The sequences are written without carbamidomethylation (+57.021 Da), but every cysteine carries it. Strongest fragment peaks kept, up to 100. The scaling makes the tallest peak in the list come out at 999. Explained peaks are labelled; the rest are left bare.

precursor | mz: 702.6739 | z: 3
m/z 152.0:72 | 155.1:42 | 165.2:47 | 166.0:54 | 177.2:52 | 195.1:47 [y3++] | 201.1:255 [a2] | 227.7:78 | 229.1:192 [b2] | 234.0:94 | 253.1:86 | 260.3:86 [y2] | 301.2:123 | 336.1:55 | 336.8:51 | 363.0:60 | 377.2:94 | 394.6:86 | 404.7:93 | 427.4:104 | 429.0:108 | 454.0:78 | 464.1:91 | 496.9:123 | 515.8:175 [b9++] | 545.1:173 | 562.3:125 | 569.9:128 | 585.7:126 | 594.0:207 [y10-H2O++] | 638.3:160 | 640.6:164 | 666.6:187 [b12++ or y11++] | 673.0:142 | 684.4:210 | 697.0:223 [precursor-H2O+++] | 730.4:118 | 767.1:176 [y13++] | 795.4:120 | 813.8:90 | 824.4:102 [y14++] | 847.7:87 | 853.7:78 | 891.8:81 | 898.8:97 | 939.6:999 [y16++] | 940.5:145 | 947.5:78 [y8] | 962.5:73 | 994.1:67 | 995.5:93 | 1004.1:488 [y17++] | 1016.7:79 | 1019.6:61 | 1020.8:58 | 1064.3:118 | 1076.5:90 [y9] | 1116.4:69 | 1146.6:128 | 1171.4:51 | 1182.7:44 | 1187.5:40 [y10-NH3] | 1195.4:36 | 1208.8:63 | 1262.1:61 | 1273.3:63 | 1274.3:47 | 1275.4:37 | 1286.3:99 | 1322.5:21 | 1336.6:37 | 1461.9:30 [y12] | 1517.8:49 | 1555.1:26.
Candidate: VETEDAEQKETAEKEEIK
Match probability: 99%
Close rivals: none close
Mods: none | Theoretical neutral mass: 2105.0012 Da | Error: -0.6 ppm | Matched intensity: 40% | Organism: Danio rerio | Neutral mass: 2105.000 Da | Residues the ladder does not order: T3-E4, E7-K9, T11-E15, I17-K18

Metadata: Sample: Danio rerio. Experimental condition: material: extracellular vesicles. Proteins were proteolysed with trypsin. Instrument and fragmentation method: LTQ Orbitrap, HCD. The fragment scans are low resolution (about ±0.5 m/z).